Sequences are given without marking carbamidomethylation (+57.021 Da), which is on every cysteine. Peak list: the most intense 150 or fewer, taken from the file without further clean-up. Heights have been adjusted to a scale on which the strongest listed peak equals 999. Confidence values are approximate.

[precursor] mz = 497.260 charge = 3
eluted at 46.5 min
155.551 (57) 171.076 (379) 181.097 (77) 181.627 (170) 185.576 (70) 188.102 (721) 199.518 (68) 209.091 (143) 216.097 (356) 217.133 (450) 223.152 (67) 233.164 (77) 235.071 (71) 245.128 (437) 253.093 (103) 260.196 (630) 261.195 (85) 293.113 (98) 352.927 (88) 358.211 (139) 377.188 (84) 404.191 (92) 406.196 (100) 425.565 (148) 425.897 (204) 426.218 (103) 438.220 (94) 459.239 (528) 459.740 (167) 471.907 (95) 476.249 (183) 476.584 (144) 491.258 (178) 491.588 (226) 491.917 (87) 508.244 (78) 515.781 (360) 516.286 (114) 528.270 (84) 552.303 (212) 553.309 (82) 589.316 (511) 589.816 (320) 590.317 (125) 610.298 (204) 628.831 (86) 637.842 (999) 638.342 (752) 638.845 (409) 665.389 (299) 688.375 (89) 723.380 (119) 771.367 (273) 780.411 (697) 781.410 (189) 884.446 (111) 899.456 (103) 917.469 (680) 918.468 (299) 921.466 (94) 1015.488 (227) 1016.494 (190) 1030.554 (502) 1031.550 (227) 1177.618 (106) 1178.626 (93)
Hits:
  NTPFLHDLYELK [secure]
PTMs: none | Elemental formula: C70H104N16O20 | Calculated mass: 1488.7613 Da | Share of listed intensity explained: 79% | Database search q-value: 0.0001 | Protein: Ectonucleotide pyrophosphatase/phosphodiesterase 1 (NPP1, P25353) | Neutral mass: 1488.758 Da
Peak annotations:
a2	188.102
b2	216.097
int(PF-CO)	217.133
int(PF)	245.128
int(HD)	253.093
y2	260.196
int(YE)	293.113
int(PFL)	358.211
b7-H2O++	404.191
int(LYE)	406.196
y10+++	425.565
y10+++ 13C	425.897
y7++	459.239
y7++ 13C	459.740
precursor-H2O+++	491.258
precursor-NH3+++	491.588
y8++	515.781
y8++ 13C	516.286
y4	552.303
y4 13C	553.309
y9++	589.316
y9++ 13C	589.816
y9++ 13C2	590.317
int(PFLHD)	610.298
y10-H2O++	628.831
y10++	637.842
y10++ 13C	638.342
y10++ 13C2	638.845
y5	665.389
int(PFLHDL)	723.380
y6	780.411
y6 13C	781.410
y7-H2O	899.456
y7	917.469
y7 13C	918.468
y8	1030.554
y8 13C	1031.550
y9	1177.618
y9 13C	1178.626

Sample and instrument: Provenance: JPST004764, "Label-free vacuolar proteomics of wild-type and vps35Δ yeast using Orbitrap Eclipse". Material from Saccharomyces cerevisiae was analysed. Experimental condition: strain: BY4741; material: isolated vacuoles; genotype: vps35 deletion; time: stationary phase. The protease here was trypsin. Spectra were recorded on Orbitrap Eclipse using HCD fragmentation.